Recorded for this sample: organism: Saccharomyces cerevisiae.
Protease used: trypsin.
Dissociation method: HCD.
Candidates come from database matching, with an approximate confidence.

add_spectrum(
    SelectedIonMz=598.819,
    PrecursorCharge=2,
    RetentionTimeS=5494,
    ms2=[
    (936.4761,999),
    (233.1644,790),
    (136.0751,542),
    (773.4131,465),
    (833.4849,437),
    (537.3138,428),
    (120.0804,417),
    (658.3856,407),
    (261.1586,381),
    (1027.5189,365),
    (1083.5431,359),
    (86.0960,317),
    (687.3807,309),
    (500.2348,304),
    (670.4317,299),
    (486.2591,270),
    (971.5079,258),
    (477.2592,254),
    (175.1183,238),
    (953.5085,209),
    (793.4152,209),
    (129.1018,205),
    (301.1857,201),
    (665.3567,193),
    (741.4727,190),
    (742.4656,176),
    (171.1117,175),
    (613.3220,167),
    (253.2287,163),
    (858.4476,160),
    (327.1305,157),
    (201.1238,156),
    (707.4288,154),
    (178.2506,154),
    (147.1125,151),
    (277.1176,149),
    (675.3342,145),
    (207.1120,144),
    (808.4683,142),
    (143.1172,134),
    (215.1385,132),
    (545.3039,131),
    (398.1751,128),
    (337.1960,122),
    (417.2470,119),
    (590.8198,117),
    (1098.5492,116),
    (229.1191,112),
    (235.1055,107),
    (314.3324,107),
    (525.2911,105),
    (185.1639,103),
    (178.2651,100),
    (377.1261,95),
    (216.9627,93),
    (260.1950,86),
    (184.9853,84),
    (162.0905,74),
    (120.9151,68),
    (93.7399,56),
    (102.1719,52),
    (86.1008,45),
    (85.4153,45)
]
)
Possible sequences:
1. IFYDLQLER (99%)
Modifications: none; Bond coverage: 7 of 8; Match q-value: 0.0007; Residues whose order the peaks leave open: L7-E8
Identified fragments: y1 at 175.1183, y3 at 417.2470, y4 at 545.3039, y5 at 658.3856, y6 at 773.4131, y7 at 936.4761, y8 at 1083.5431, b2 at 261.1586, a2 at 233.1644, imm. L/I at 86.0960, imm. F at 120.0804, imm. Y at 136.0751
Likely interfering peptide: VASFQETLFR (2+, m/z 599.32): b2 at 171.1117, y5 at 665.3567, y6 at 793.4152, y8 at 1027.5189, y9 at 1098.5492